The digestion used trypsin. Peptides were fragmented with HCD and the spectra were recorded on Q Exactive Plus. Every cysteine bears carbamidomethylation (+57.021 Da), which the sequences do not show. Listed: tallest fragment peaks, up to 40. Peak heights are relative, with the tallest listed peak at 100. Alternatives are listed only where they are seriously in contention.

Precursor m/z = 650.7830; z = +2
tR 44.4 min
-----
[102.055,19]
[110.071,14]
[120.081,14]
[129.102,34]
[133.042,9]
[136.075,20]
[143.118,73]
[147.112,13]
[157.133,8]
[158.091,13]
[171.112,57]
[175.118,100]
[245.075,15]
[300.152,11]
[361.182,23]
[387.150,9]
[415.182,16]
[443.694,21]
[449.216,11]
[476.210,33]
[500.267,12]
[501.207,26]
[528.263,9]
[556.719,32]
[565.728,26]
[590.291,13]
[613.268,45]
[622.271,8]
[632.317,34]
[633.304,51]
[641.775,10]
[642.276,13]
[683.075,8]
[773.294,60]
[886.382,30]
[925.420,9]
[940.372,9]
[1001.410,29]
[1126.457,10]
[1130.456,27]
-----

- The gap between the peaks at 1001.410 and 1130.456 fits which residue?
  With a residue mass of 129.043, glutamate (E) matches the gap of 129.046.

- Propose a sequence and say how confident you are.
  GLEDLCHDADR [0.99]

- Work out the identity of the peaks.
  175.12 y1, 361.18 y3, 476.21 y4, 613.27 y5, 773.29 y6, 387.15 y6 2+, 886.38 y7, 443.69 y7 2+, 1001.41 y8, 501.21 y8 2+, 1130.46 y9, 565.73 y9 2+, 622.27 y10 2+, 171.11 b2, 300.15 b3, 415.18 b4, 528.26 b5, 940.37 b8, 1126.46 b10, 158.09 y1-NH3, 556.72 y9-H2O 2+, 143.12 a2, 500.27 a5, 641.78 precursor-H2O 2+, 642.28 precursor-NH3 2+, 245.08 ED internal, 102.06 imm. E, 110.07 imm. H, 133.04 imm. C(cam)

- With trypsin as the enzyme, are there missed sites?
  No site was missed.